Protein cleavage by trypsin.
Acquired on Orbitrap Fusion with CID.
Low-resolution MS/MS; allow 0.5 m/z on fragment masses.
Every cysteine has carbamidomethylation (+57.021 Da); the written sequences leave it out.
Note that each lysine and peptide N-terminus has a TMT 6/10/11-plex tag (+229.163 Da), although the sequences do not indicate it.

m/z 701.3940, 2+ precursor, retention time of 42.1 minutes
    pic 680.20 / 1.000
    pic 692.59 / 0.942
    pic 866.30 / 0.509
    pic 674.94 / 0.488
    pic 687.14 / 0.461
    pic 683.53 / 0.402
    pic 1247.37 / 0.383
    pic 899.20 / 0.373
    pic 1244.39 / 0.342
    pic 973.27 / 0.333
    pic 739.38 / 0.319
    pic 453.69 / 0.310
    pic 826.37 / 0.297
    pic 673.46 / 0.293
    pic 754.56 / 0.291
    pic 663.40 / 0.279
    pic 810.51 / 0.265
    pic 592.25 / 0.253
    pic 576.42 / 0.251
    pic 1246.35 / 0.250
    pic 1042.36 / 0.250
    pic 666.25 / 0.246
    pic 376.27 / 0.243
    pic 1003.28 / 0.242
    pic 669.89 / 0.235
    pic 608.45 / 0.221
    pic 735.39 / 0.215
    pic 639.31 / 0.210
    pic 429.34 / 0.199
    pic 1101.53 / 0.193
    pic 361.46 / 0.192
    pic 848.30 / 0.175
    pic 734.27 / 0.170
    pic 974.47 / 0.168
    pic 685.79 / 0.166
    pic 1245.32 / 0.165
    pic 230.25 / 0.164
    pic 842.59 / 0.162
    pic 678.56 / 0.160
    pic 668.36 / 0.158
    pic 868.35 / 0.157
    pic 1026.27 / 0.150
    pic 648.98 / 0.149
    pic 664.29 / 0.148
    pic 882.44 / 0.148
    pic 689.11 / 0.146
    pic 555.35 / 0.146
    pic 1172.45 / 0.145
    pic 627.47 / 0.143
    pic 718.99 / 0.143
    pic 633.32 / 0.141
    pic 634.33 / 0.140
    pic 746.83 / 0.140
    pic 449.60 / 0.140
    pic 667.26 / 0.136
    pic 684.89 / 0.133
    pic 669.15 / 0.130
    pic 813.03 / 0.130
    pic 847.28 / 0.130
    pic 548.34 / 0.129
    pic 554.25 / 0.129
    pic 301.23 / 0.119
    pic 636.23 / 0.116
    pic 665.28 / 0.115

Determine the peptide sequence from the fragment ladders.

For the precursor at m/z 701.3940 in charge state 2+, the neutral mass is 1400.773 Da.

y fragments, read from the C-terminus, starting with one water and one proton (19.018):
y1 376.27: +357.25 = K(+229.16)
y3 592.25: +215.98 = perhaps D + T, or E + S (order unknown)
y4 663.40: +71.15 = A
y5 826.37: +162.97 = Y
y6 973.27: +146.90 = F
y7 1101.53: +128.26 = Q
Last y ion to whole peptide (MH+): 300.25 = A with the terminal +229.16

b series, read from the N-terminus, starting from a proton (1.007):
b1 301.23: +300.22 = A with the terminal +229.16
b2 429.34: +128.11 = Q
b3 576.42: +147.08 = F
b4 739.38: +162.96 = Y
b5 810.51: +71.13 = A
The gap from the last b ion to the whole peptide (MH+, less water) is 573.26, which corresponds to a gap that this step does not resolve

From these steps alone: AQFYA[gap 215.98]K.

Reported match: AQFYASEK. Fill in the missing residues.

SE accounts for the 215.98 gap (calc. 216.075).
Peptide mass: 1400.771 Da (calculated).

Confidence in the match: very strong, 99%
Ions assigned:
301.23  b1
376.27  y1
429.34  b2
548.34  a3
576.42  b3
592.25  y3
663.40  y4
664.29  y4 13C
692.59  precursor-H2O++
739.38  b4
810.51  b5
826.37  y5
973.27  y6
974.47  y6 13C
1101.53  y7